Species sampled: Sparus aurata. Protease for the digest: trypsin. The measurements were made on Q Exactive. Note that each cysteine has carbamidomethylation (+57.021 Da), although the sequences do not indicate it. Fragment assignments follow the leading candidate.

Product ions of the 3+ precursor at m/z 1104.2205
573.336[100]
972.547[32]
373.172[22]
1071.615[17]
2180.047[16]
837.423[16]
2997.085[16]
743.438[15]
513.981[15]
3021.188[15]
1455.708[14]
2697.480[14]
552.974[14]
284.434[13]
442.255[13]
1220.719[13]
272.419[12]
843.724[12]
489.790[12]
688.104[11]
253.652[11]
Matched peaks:
573.34 y5
743.44 y7
972.55 y9
1071.62 y10
1455.71 b15
373.17 b4-H2O
First choice: STTTPTPPQASTADVSPAQTNGEVTQAVPTVTR
Probability: 60%
Alternatives: something unlisted, 40%
Measured neutral mass: 3309.640 Da